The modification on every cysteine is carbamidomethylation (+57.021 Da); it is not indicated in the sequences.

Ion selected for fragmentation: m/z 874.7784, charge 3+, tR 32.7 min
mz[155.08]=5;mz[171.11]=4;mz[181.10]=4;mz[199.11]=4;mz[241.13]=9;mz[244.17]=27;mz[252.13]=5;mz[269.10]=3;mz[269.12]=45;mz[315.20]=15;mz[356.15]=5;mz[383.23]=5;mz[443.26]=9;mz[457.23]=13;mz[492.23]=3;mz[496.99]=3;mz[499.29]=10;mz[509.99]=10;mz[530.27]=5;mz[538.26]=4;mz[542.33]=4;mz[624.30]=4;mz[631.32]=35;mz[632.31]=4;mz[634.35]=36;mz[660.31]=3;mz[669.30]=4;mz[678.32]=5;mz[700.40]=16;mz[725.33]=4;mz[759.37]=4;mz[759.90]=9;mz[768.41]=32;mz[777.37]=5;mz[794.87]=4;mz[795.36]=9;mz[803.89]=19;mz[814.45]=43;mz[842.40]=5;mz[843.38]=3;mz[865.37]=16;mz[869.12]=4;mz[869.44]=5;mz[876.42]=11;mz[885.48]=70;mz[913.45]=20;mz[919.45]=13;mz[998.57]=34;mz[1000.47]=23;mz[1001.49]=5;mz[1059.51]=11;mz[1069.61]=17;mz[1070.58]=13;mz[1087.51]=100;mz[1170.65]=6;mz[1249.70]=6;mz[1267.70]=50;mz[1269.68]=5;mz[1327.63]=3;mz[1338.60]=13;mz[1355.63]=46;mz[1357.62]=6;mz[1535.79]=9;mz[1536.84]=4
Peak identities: {"b11": 1087.51, "y9": 885.48, "y13": 1267.70, "b14": 1355.63, "int PGN": 269.12, "y8": 814.45, "y13^2": 634.35, "b6": 631.32, "y10": 998.57, "y16^2": 768.41, "y2": 244.17, "b10": 1000.47, "b9": 913.45, "b17-H2O^2": 803.89, "y11": 1069.61, "y7": 700.40, "y3": 315.20, "b14-NH3": 1338.60, "b9^2": 457.23, "a11": 1059.51, "y4": 443.26, "y16-NH3^2": 759.90, "y13-H2O": 1249.70, "y12": 1170.65, "b14^2": 678.32, "b16^2": 777.37, "b8": 842.40, "int PTAL": 383.23, "b5": 530.27, "int SPGN": 356.15, "b18^2": 869.44, "int PG": 155.08, "int TP-CO": 171.11, "int PGNPTA": 538.26, "int TP": 199.11, "int TP-H2O": 181.10, "y5": 542.33, "precursor-NH3^3": 869.12, "b14-H2O^2": 669.30, "a14": 1327.63, "b10-NH3^2": 492.23}
Ranking:
1) RGTSQTPNASSPGNPTALANGTVQAPK - 99%
Modified residues: none; Theoretical neutral mass: 2621.3158 Da; Precursor error: -0.9 ppm; Intensity explained: 83%; Backbone bonds with an ion: 17 of 26; Protein match: Lysophospholipid acyltransferase LPCAT4 (LPCAT4, Q643R3); Species: Homo sapiens; Order not shown by the fragments: R1-Q5, P7-N8, P12-N14, G21-T22, P26-K27

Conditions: Source species: Homo sapiens. The spectra were recorded with HCD fragmentation.